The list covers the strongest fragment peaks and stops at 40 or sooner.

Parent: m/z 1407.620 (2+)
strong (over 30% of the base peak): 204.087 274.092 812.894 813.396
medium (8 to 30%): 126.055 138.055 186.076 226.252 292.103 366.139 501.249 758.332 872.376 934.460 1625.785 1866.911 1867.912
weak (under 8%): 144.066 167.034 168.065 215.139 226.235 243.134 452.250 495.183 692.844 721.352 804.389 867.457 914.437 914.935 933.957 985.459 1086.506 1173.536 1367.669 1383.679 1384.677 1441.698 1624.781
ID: LEPSGPISTINPC[Carbamidomethyl]PPC[Carbamidomethyl]K with O-linked sugar of composition HexNAc1Hex1NeuAc2 (+947.323 Da); the site is not settled
Confidence: 90%
Neutral mass: 2813.225 Da
Peak identities:
138.055 → HexNAc fragment
144.066 → HexNAc fragment
168.065 → HexNAc-2H2O
186.076 → HexNAc-H2O
204.087 → HexNAc
215.139 → a2
243.134 → b2
274.092 → NeuAc-H2O
292.103 → NeuAc
366.139 → HexHexNAc
452.250 → internal-PSGPI
501.249 → y4
758.332 → y6
804.389 → y15-NH3++
812.894 → y15++
813.396 → y15++ 13C
872.376 → y7
933.957 → Y0++
985.459 → y8
1086.506 → y9
1173.536 → y10
1383.679 → y12
1384.677 → y12 13C
1624.781 → y15
1625.785 → y15 13C
1866.911 → Y0

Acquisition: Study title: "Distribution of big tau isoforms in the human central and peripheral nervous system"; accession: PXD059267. The sample comes from Homo sapiens. The study maps the distribution of big tau, a longer tau isoform containing exon 4a-long of MAPT, across human central and peripheral nervous tissues by mass spectrometry. These runs analyse tryptic digests of human spinal cord, sciatic nerve and brain tissue to confirm the big tau sequence. Experimental condition: material: spinal cord. Cleaved with trypsin. Tandem mass spectra were obtained on Orbitrap Exploris 480 by means of HCD fragmentation.